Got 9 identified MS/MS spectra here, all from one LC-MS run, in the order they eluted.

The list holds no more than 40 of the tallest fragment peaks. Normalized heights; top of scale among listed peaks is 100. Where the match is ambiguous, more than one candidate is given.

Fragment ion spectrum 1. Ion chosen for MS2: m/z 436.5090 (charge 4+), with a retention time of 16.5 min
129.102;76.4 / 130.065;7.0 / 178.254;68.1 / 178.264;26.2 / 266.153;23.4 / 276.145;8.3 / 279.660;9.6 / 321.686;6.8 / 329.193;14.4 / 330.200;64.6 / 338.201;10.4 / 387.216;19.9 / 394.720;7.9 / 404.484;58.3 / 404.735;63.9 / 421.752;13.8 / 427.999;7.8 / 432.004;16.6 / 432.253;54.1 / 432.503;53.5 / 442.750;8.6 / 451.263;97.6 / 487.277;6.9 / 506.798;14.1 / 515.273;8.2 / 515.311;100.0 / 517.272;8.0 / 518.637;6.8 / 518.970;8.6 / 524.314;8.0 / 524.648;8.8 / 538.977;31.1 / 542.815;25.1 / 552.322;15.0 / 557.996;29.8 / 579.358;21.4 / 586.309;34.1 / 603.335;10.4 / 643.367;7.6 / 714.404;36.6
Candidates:
* ATRWAKKIEARERK: 0.99
Ion assignments:
129.102;76.4 "y(1)-H2O" / 130.065;7.0 "?" / 178.254;68.1 "?" / 178.264;26.2 "?" / 266.153;23.4 "?" / 276.145;8.3 "?" / 279.660;9.6 "?" / 321.686;6.8 "y(5)-NH3++" / 329.193;14.4 "b(3)" / 330.200;64.6 "y(5)++" / 338.201;10.4 "?" / 387.216;19.9 "?" / 394.720;7.9 "y(6)++" / 404.484;58.3 "?" / 404.735;63.9 "?" / 421.752;13.8 "b(7)++" / 427.999;7.8 "?" / 432.004;16.6 "parent-H2O++++" / 432.253;54.1 "y(3)" / 432.503;53.5 "?" / 442.750;8.6 "y(7)-NH3++" / 451.263;97.6 "y(7)++" / 487.277;6.9 "a(4)" / 506.798;14.1 "y(8)-NH3++" / 515.273;8.2 "b(4)" / 515.311;100.0 "y(8)++" / 517.272;8.0 "?" / 518.637;6.8 "?" / 518.970;8.6 "?" / 524.314;8.0 "y(12)+++" / 524.648;8.8 "y(12)+++ iso1" / 538.977;31.1 "?" / 542.815;25.1 "b(9)++" / 552.322;15.0 "?" / 557.996;29.8 "y(13)+++" / 579.358;21.4 "y(9)++" / 586.309;34.1 "b(5)" / 603.335;10.4 "?" / 643.367;7.6 "?" / 714.404;36.6 "b(6)"

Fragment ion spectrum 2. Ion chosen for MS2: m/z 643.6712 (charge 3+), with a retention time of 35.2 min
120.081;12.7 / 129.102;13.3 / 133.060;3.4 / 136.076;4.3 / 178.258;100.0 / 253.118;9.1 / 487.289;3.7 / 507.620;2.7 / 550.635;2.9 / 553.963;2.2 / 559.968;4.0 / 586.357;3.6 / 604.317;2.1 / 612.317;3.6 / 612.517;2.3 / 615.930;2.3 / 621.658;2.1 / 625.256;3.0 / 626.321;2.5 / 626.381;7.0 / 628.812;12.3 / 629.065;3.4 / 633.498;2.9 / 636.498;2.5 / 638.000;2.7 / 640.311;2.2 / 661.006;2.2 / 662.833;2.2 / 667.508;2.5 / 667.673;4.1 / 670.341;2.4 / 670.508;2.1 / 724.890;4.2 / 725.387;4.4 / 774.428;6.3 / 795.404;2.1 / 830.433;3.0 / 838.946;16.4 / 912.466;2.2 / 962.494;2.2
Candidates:
* KASSIVYKKEGEQVEFS: 0.90
Ion assignments:
120.081;12.7 "imm F" / 129.102;13.3 "?" / 133.060;3.4 "?" / 136.076;4.3 "imm Y" / 178.258;100.0 "?" / 253.118;9.1 "y(2)" / 487.289;3.7 "b(5)" / 507.620;2.7 "?" / 550.635;2.9 "?" / 553.963;2.2 "?" / 559.968;4.0 "?" / 586.357;3.6 "b(6)" / 604.317;2.1 "?" / 612.317;3.6 "?" / 612.517;2.3 "?" / 615.930;2.3 "?" / 621.658;2.1 "?" / 625.256;3.0 "?" / 626.321;2.5 "?" / 626.381;7.0 "?" / 628.812;12.3 "?" / 629.065;3.4 "?" / 633.498;2.9 "?" / 636.498;2.5 "?" / 638.000;2.7 "parent-NH3+++" / 640.311;2.2 "?" / 661.006;2.2 "?" / 662.833;2.2 "?" / 667.508;2.5 "?" / 667.673;4.1 "?" / 670.341;2.4 "?" / 670.508;2.1 "?" / 724.890;4.2 "b(13)++" / 725.387;4.4 "b(13)++ iso1" / 774.428;6.3 "b(14)++" / 795.404;2.1 "?" / 830.433;3.0 "b(15)-NH3++" / 838.946;16.4 "b(15)++" / 912.466;2.2 "b(16)++" / 962.494;2.2 "?"

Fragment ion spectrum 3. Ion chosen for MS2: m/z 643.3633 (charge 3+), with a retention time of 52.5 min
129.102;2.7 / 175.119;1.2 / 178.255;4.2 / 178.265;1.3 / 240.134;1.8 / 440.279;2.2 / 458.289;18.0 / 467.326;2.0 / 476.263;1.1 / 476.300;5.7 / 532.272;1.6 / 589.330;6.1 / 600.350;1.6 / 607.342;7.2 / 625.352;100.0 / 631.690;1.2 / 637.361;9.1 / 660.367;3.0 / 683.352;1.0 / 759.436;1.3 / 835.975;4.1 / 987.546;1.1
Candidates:
* EKGTQGKIVDLVKELDR: 0.90
Ion assignments:
129.102;2.7 "?" / 175.119;1.2 "y(1)" / 178.255;4.2 "?" / 178.265;1.3 "?" / 240.134;1.8 "b(2)-H2O" / 440.279;2.2 "?" / 458.289;18.0 "?" / 467.326;2.0 "?" / 476.263;1.1 "?" / 476.300;5.7 "?" / 532.272;1.6 "y(4)" / 589.330;6.1 "?" / 600.350;1.6 "y(10)++" / 607.342;7.2 "?" / 625.352;100.0 "?" / 631.690;1.2 "?" / 637.361;9.1 "parent-H2O+++" / 660.367;3.0 "y(5)" / 683.352;1.0 "?" / 759.436;1.3 "y(6)" / 835.975;4.1 "y(15)++" / 987.546;1.1 "y(8)"

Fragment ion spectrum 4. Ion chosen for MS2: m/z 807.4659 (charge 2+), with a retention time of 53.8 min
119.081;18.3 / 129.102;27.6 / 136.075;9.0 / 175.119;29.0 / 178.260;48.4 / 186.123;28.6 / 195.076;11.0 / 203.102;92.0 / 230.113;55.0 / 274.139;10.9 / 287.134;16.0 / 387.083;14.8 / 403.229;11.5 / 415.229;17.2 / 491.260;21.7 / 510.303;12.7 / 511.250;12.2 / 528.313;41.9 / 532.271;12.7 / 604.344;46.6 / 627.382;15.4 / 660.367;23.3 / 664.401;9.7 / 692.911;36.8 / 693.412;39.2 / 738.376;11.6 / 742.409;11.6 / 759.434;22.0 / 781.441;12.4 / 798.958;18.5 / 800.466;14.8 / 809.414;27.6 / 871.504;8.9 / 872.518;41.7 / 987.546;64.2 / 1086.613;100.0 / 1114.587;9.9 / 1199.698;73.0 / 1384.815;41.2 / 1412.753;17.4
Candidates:
* TQGKIVDLVKELDR: 0.99
Ion assignments:
119.081;18.3 "?" / 129.102;27.6 "?" / 136.075;9.0 "?" / 175.119;29.0 "y(1)" / 178.260;48.4 "?" / 186.123;28.6 "internal GK" / 195.076;11.0 "?" / 203.102;92.0 "?" / 230.113;55.0 "b(2)" / 274.139;10.9 "?" / 287.134;16.0 "b(3)" / 387.083;14.8 "?" / 403.229;11.5 "y(3)" / 415.229;17.2 "b(4)" / 491.260;21.7 "?" / 510.303;12.7 "b(5)-H2O" / 511.250;12.2 "?" / 528.313;41.9 "b(5)" / 532.271;12.7 "y(4)" / 604.344;46.6 "?" / 627.382;15.4 "b(6)" / 660.367;23.3 "y(5)" / 664.401;9.7 "y(11)++" / 692.911;36.8 "y(12)++" / 693.412;39.2 "y(12)++ iso1" / 738.376;11.6 "?" / 742.409;11.6 "b(7)" / 759.434;22.0 "y(6)" / 781.441;12.4 "?" / 798.958;18.5 "parent-NH3++" / 800.466;14.8 "?" / 809.414;27.6 "?" / 871.504;8.9 "?" / 872.518;41.7 "y(7)" / 987.546;64.2 "y(8)" / 1086.613;100.0 "y(9)" / 1114.587;9.9 "?" / 1199.698;73.0 "y(10)" / 1384.815;41.2 "y(12)" / 1412.753;17.4 "?"
Likely interfering peptide: GAYKAIPVAQDLNAPS, charge 2, m/z 807.93; its peaks: y(2) 203.10, y(3) 274.14, b(5) 491.26, b(6) 604.34, b(8) 800.47, b(9) 871.50, b(11) 1114.59, b(14) 1412.75

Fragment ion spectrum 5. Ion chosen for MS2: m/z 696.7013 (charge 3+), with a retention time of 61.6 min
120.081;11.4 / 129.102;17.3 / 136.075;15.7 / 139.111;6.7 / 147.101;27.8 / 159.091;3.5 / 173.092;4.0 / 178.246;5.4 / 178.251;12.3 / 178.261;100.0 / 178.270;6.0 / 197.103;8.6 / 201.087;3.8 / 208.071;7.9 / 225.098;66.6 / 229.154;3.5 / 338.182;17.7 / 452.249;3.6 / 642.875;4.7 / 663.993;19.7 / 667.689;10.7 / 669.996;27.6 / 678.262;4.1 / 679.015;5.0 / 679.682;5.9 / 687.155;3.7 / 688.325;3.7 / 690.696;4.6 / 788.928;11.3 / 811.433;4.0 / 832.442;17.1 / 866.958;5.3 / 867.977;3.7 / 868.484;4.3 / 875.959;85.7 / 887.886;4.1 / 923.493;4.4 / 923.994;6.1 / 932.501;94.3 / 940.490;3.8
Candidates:
* SHLSSYEIITPWRLTRE: 0.90
Ion assignments:
120.081;11.4 "?" / 129.102;17.3 "?" / 136.075;15.7 "imm Y" / 139.111;6.7 "?" / 147.101;27.8 "?" / 159.091;3.5 "imm W" / 173.092;4.0 "?" / 178.246;5.4 "?" / 178.251;12.3 "?" / 178.261;100.0 "?" / 178.270;6.0 "?" / 197.103;8.6 "a(2)" / 201.087;3.8 "?" / 208.071;7.9 "?" / 225.098;66.6 "b(2)" / 229.154;3.5 "?" / 338.182;17.7 "b(3)" / 452.249;3.6 "?" / 642.875;4.7 "y(10)++" / 663.993;19.7 "?" / 667.689;10.7 "y(16)+++" / 669.996;27.6 "?" / 678.262;4.1 "?" / 679.015;5.0 "?" / 679.682;5.9 "?" / 687.155;3.7 "?" / 688.325;3.7 "?" / 690.696;4.6 "parent-H2O+++" / 788.928;11.3 "y(12)++" / 811.433;4.0 "?" / 832.442;17.1 "y(13)++" / 866.958;5.3 "y(14)-H2O++" / 867.977;3.7 "?" / 868.484;4.3 "?" / 875.959;85.7 "y(14)++" / 887.886;4.1 "?" / 923.493;4.4 "y(15)-H2O++" / 923.994;6.1 "y(15)-NH3++" / 932.501;94.3 "y(15)++" / 940.490;3.8 "y(7)-NH3"

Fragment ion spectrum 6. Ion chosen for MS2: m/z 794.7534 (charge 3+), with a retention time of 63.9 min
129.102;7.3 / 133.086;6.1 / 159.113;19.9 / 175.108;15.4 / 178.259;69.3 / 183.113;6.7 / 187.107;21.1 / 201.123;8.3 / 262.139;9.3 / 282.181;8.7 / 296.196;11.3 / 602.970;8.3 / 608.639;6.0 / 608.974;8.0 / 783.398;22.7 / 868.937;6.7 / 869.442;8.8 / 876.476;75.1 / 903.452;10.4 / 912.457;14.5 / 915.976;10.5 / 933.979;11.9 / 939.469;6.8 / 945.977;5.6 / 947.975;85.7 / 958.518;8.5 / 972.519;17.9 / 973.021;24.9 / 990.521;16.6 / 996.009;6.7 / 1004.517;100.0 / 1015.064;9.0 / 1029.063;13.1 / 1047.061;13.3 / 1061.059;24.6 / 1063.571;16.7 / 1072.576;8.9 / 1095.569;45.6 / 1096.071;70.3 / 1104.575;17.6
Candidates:
* ISVPDRDPASPLRM[+15.9949]ANSALISVG: 0.90
Ion assignments:
129.102;7.3 "?" / 133.086;6.1 "?" / 159.113;19.9 "internal SV-CO" / 175.108;15.4 "y(2)" / 178.259;69.3 "?" / 183.113;6.7 "b(2)-H2O" / 187.107;21.1 "internal SV" / 201.123;8.3 "b(2)" / 262.139;9.3 "y(3)" / 282.181;8.7 "b(3)-H2O" / 296.196;11.3 "?" / 602.970;8.3 "?" / 608.639;6.0 "?" / 608.974;8.0 "?" / 783.398;22.7 "b(7)" / 868.937;6.7 "b(16)++" / 869.442;8.8 "b(16)++ iso1" / 876.476;75.1 "?" / 903.452;10.4 "b(17)-H2O++" / 912.457;14.5 "b(17)++" / 915.976;10.5 "?" / 933.979;11.9 "?" / 939.469;6.8 "b(18)-NH3++" / 945.977;5.6 "?" / 947.975;85.7 "b(18)++" / 958.518;8.5 "?" / 972.519;17.9 "?" / 973.021;24.9 "?" / 990.521;16.6 "?" / 996.009;6.7 "b(19)-NH3++" / 1004.517;100.0 "b(19)++" / 1015.064;9.0 "?" / 1029.063;13.1 "?" / 1047.061;13.3 "?" / 1061.059;24.6 "b(20)++" / 1063.571;16.7 "?" / 1072.576;8.9 "?" / 1095.569;45.6 "b(21)-H2O++" / 1096.071;70.3 "b(21)-NH3++" / 1104.575;17.6 "b(21)++"

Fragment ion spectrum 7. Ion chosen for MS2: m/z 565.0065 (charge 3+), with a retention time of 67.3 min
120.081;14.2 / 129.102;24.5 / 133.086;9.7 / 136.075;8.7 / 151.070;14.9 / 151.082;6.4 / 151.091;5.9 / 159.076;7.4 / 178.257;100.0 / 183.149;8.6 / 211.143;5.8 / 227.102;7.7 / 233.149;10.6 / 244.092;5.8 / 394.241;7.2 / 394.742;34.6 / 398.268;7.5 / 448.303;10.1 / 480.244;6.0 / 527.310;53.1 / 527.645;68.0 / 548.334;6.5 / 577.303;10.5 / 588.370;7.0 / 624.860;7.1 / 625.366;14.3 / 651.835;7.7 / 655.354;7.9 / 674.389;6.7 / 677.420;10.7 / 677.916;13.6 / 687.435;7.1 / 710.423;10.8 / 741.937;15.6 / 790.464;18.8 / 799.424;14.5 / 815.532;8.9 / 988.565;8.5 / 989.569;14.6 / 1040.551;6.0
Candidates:
* LPEGPVWVKVGKAVTL: 0.90
Ion assignments:
120.081;14.2 "?" / 129.102;24.5 "?" / 133.086;9.7 "?" / 136.075;8.7 "?" / 151.070;14.9 "?" / 151.082;6.4 "?" / 151.091;5.9 "?" / 159.076;7.4 "?" / 178.257;100.0 "?" / 183.149;8.6 "a(2)" / 211.143;5.8 "b(2)" / 227.102;7.7 "?" / 233.149;10.6 "y(2)" / 244.092;5.8 "?" / 394.241;7.2 "?" / 394.742;34.6 "?" / 398.268;7.5 "?" / 448.303;10.1 "?" / 480.244;6.0 "?" / 527.310;53.1 "y(15)+++" / 527.645;68.0 "y(15)+++ iso1" / 548.334;6.5 "?" / 577.303;10.5 "?" / 588.370;7.0 "y(6)" / 624.860;7.1 "?" / 625.366;14.3 "?" / 651.835;7.7 "?" / 655.354;7.9 "?" / 674.389;6.7 "?" / 677.420;10.7 "y(13)++" / 677.916;13.6 "y(13)++ iso1" / 687.435;7.1 "y(7)" / 710.423;10.8 "?" / 741.937;15.6 "y(14)++" / 790.464;18.8 "y(15)++" / 799.424;14.5 "?" / 815.532;8.9 "y(8)" / 988.565;8.5 "b(9)-H2O" / 989.569;14.6 "?" / 1040.551;6.0 "?"

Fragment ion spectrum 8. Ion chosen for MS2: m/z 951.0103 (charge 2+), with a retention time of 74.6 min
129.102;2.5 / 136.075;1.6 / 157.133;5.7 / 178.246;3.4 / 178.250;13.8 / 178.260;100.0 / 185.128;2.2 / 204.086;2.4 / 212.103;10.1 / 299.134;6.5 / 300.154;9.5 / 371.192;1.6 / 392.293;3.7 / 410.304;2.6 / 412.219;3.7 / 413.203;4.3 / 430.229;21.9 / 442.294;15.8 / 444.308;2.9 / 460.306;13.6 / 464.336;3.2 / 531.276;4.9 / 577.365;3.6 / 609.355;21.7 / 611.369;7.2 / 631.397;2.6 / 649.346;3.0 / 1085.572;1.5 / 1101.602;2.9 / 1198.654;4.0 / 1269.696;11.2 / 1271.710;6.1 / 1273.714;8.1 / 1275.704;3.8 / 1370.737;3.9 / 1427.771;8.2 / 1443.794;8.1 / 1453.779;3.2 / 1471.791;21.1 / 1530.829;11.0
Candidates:
* AIDAPSNLRFLATTPNSL: 0.90
Ion assignments:
129.102;2.5 "?" / 136.075;1.6 "?" / 157.133;5.7 "a(2)" / 178.246;3.4 "?" / 178.250;13.8 "?" / 178.260;100.0 "?" / 185.128;2.2 "b(2)" / 204.086;2.4 "?" / 212.103;10.1 "?" / 299.134;6.5 "internal PSN" / 300.154;9.5 "b(3)" / 371.192;1.6 "b(4)" / 392.293;3.7 "?" / 410.304;2.6 "?" / 412.219;3.7 "y(4)-H2O" / 413.203;4.3 "y(4)-NH3" / 430.229;21.9 "y(4)" / 442.294;15.8 "?" / 444.308;2.9 "?" / 460.306;13.6 "?" / 464.336;3.2 "?" / 531.276;4.9 "y(5)" / 577.365;3.6 "?" / 609.355;21.7 "?" / 611.369;7.2 "?" / 631.397;2.6 "?" / 649.346;3.0 "?" / 1085.572;1.5 "b(10)" / 1101.602;2.9 "y(10)-H2O" / 1198.654;4.0 "b(11)" / 1269.696;11.2 "b(12)" / 1271.710;6.1 "?" / 1273.714;8.1 "?" / 1275.704;3.8 "?" / 1370.737;3.9 "b(13)" / 1427.771;8.2 "?" / 1443.794;8.1 "a(14)" / 1453.779;3.2 "b(14)-H2O" / 1471.791;21.1 "b(14)" / 1530.829;11.0 "y(14)"

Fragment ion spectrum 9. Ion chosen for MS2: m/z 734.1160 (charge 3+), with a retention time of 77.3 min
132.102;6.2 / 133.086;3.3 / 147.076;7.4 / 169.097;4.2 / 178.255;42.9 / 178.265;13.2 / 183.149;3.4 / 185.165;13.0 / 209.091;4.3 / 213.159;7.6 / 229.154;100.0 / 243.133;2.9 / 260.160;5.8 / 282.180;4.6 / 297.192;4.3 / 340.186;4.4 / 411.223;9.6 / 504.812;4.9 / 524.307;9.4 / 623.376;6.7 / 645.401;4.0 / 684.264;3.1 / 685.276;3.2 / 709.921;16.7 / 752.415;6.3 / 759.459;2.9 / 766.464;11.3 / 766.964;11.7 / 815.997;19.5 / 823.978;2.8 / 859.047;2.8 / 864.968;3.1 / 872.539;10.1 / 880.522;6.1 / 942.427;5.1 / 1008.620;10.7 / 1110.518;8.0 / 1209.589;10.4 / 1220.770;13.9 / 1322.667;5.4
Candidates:
* LVPAKVASKNVIPALELVEPI: 0.90
Ion assignments:
132.102;6.2 "y(1)" / 133.086;3.3 "?" / 147.076;7.4 "?" / 169.097;4.2 "internal PA" / 178.255;42.9 "?" / 178.265;13.2 "?" / 183.149;3.4 "?" / 185.165;13.0 "a(2)" / 209.091;4.3 "?" / 213.159;7.6 "b(2)" / 229.154;100.0 "y(2)" / 243.133;2.9 "internal LE" / 260.160;5.8 "?" / 282.180;4.6 "internal IPA" / 297.192;4.3 "internal PAK" / 340.186;4.4 "y(3)-H2O" / 411.223;9.6 "internal PALE" / 504.812;4.9 "b(10)++" / 524.307;9.4 "internal PALEL" / 623.376;6.7 "internal PALELV" / 645.401;4.0 "?" / 684.264;3.1 "?" / 685.276;3.2 "?" / 709.921;16.7 "?" / 752.415;6.3 "?" / 759.459;2.9 "?" / 766.464;11.3 "?" / 766.964;11.7 "?" / 815.997;19.5 "b(16)++" / 823.978;2.8 "?" / 859.047;2.8 "?" / 864.968;3.1 "?" / 872.539;10.1 "b(17)++" / 880.522;6.1 "?" / 942.427;5.1 "?" / 1008.620;10.7 "b(10)" / 1110.518;8.0 "?" / 1209.589;10.4 "?" / 1220.770;13.9 "b(12)" / 1322.667;5.4 "?"

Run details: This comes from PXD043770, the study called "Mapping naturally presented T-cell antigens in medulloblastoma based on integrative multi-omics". Material from Homo sapiens was analysed. Immunopeptidomics atlas of medulloblastoma: HLA class I and class II peptides were immunoprecipitated from tumors of patients and sequenced by LC-MS/MS to find tumor-associated antigens, compared against a benign immunopeptidome database and integrated with transcriptomic and epigenetic data. Each tumor gives HLA class I and, for some, class II eluates, often with repeated injections. Recorded for this sample: material: brain tumor tissue; clinical group: medulloblastoma; extract: HLA class II immunoprecipitation (Tü39 and L243). Sample preparation did not include digestion with a protease. Peptides were fragmented with HCD and the spectra were recorded on Orbitrap Fusion Lumos.